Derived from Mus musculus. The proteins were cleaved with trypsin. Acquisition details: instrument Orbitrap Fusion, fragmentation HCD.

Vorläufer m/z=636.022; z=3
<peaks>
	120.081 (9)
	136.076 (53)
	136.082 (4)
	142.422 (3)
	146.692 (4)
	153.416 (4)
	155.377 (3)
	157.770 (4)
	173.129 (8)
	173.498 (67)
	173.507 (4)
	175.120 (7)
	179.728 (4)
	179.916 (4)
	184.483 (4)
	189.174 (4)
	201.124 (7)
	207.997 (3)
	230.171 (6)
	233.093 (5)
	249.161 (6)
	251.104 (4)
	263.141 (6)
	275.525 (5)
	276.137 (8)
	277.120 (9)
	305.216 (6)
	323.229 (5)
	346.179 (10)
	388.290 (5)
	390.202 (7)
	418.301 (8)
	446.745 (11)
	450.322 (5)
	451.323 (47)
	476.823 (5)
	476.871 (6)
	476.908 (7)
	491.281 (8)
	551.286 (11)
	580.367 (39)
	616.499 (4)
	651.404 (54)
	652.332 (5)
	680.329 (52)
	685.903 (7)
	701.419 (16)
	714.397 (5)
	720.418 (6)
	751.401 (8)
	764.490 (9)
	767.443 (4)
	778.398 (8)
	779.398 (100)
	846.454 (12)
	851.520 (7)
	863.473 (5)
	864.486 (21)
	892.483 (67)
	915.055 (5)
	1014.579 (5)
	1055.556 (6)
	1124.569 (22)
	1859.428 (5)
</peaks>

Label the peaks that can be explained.
mz,ion
451.323,y1
580.367,y2
651.404,y3
764.490,y4
851.520,y5
1014.579,y6
551.286,b2
680.329,b3
779.398,b4
892.483,b5
1055.556,b6
1124.569,b7-H2O
652.332,a3
751.401,a4
864.486,a5
173.129,internal SI-CO
201.124,internal SI
233.093,internal YS-H2O
251.104,internal YS
136.076,imm. Y
305.216,whole tag

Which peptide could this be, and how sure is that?
[TMTpro]-MDEVLYSIAEK[TMTpro]
P(correct): 99%

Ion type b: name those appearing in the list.
b2, b3, b4, b5 and b6.

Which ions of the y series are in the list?
y1, y2, y3, y4, y5 and y6.

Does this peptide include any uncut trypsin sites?
None were missed.